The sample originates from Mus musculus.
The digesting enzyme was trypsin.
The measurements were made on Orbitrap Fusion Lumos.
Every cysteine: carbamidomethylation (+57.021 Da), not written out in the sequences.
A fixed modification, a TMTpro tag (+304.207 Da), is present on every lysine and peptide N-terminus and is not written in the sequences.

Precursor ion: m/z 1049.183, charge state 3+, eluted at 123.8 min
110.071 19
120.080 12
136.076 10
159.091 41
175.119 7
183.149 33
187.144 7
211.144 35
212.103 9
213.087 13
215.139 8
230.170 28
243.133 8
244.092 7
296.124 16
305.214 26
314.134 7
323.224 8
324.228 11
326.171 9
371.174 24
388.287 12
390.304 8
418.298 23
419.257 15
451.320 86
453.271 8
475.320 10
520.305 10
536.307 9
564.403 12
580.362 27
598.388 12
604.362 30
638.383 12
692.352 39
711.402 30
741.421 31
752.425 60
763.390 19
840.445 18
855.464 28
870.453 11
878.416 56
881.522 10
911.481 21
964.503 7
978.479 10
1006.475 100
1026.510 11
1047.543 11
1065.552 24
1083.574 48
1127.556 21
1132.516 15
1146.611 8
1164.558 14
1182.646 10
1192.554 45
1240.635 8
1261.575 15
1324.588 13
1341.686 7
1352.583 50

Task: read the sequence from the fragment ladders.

Neutral mass 3144.527 Da (precursor m/z 1049.183, 3+).

y ladder (C-terminus first), start = water + proton (19.018):
y1 451.320: +432.302 = K(+304.21)
y2 580.362: +129.042 = E
y3 711.402: +131.040 = M
y4 840.445: +129.043 = E
y5 911.481: +71.036 = A
y6 1026.510: +115.029 = D
y7 1127.556: +101.046 = T
y8 1240.635: +113.079 = L/I
y9 1341.686: +101.051 = T
Step from the last y ion to MH+: 1803.85 = a gap of unknown composition

b series, N-terminal residue first, counted from a proton (1.007):
b1 419.257: +418.250 = N with the terminal +304.21
b2 520.305: +101.048 = T
b4 692.352: +172.047 = possibly D + G (order not shown)
b5 763.390: +71.038 = A
b6 878.416: +115.026 = D
b7 1006.475: +128.059 = Q
b8 1192.554: +186.079 = W
b9 1352.583: +160.029 = C(+57.02)

b 1352.583 plus y 1341.686 differs from the neutral mass plus two protons by 452.27 = a gap of unknown composition

Combined: NT<gap 172.047>ADQWC<gap 452.27>TLTDAEMEK. These steps give only the mass of each gap. L = Leu or Ile.

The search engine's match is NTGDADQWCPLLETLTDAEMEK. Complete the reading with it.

Gap 172.047 -> GD (172.048)
Gap 452.27 -> PLLE (452.263)
Its calculated mass is 3144.524 Da, and the precursor gives 3144.527.

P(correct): 0.99
Peak labels:
1006.475,b7+
451.320,y1+
878.416,b6+
1352.583,b9+
1192.554,b8+
159.091,imm W
692.352,b4+
211.144,internal PL
183.149,internal PL-CO
711.402,y3+
580.362,y2+
305.214,cleaved tag
371.174,internal CPL
1127.556,y7+
911.481,y5+
763.390,b5+
840.445,y4+
419.257,b1+
1164.558,a8+
1324.588,a9+
324.228,internal PLL
1026.510,y6+
520.305,b2+
978.479,a7+
243.133,internal LE
453.271,internal PLLE
215.139,internal TL
1240.635,y8+
187.144,internal TL-CO
244.092,internal DQ
1341.686,y9+